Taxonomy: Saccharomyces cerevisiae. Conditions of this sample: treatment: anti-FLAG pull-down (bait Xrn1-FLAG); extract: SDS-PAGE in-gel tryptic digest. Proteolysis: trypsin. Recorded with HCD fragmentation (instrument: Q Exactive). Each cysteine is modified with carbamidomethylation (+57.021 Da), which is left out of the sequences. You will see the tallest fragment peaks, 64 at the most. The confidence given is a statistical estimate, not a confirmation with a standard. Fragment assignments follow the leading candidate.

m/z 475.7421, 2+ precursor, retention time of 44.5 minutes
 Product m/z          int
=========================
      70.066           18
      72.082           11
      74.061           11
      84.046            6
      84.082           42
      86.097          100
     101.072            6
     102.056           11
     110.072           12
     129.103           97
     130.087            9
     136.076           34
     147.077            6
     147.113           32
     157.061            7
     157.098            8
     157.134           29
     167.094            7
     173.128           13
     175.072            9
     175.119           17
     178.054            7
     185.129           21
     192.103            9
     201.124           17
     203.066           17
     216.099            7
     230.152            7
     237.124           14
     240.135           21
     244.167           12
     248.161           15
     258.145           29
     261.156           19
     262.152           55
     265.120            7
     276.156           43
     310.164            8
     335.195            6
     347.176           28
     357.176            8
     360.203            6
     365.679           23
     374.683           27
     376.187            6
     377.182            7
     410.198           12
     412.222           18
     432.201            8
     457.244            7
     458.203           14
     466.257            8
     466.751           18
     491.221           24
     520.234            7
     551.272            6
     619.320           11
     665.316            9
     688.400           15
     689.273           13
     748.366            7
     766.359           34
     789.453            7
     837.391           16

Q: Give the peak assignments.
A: 147.113 [y1 +K], 248.161 [y2 +T], 335.195 [y3 +S], 551.272 [y5 +TD], 665.316 [y6 +N], 766.359 [y7 +T], 837.391 [y8 +A], 185.129 [b2 +IA], 129.103 [y1-H2O], 130.087 [y1-NH3], 230.152 [y2-H2O], 374.683 [y7-H2O 2+], 410.198 [y8-H2O 2+], 157.134 [a2], 74.061 [imm(T)], 84.082 [imm(K-NH3)], 86.097 [imm(L/I)]

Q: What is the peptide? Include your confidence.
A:
1) IATNTDSTK - confident

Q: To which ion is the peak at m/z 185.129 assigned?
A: That's b2 at m/z 185.129, in other words the first 2 residues (IA), charge 1+.

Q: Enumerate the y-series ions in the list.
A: y1, y2, y3, y5, y6, y7 and y8.

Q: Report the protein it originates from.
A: AP-1 complex subunit gamma-1 (APL4, Q12028), residues 304 to 312.

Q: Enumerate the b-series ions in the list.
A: b2.